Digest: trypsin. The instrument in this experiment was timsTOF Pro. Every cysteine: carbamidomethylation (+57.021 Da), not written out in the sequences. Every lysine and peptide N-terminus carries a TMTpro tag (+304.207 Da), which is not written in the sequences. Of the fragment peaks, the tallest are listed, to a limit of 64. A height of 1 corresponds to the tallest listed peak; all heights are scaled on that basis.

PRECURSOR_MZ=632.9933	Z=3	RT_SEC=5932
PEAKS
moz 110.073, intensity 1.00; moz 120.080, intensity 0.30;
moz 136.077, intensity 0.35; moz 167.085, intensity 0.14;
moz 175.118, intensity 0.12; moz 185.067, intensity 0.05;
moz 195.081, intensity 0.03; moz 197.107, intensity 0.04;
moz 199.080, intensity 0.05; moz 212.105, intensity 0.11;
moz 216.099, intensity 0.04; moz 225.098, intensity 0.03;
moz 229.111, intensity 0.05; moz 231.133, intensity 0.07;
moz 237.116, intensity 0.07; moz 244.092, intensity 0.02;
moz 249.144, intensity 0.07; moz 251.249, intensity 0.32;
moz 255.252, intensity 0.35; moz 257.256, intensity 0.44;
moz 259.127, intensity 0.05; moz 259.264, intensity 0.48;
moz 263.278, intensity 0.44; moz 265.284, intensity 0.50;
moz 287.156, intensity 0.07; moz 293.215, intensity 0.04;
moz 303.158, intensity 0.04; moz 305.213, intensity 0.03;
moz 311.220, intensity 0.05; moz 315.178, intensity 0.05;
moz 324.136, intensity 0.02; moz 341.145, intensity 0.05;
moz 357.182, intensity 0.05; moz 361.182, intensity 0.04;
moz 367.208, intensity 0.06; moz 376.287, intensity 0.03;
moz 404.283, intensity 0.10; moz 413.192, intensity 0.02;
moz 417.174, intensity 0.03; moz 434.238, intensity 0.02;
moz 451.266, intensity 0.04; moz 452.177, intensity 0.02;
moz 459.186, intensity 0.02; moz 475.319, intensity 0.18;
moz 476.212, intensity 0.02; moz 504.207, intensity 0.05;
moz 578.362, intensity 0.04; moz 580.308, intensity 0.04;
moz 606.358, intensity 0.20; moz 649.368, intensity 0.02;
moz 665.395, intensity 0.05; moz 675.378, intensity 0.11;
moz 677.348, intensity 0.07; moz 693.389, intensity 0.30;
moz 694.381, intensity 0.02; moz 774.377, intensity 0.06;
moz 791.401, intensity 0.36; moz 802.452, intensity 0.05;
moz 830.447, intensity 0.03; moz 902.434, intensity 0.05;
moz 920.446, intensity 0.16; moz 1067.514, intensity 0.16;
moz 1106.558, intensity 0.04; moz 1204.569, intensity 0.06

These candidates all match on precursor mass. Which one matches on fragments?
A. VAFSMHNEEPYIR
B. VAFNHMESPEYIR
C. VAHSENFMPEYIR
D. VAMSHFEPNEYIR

Candidate D. Looking at matched b and y ions, we get 5 for A, 5 for B, 5 for C and 13 for D.

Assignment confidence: firm, 99%
Peak assignments: H immonium at 110.073, F immonium at 120.080, Y immonium at 136.077, y1 at 175.118, internal NE-CO at 216.099, internal SH at 225.098, internal NE at 244.092, intact tag at 305.213, internal EPN at 341.145, a1 at 376.287, b1 at 404.283, y3-NH3 at 434.238, y3 at 451.266, b2 at 475.319, internal PNEY at 504.207, a3 at 578.362, y4 at 580.308, b3 at 606.358, a4 at 665.395, b4-H2O at 675.378, b4 at 693.389, y6-NH3 at 774.377, y6 at 791.401, a5 at 802.452, b5 at 830.447, y7-H2O at 902.434, y7 at 920.446, y8 at 1067.514, b7 at 1106.558, y9 at 1204.569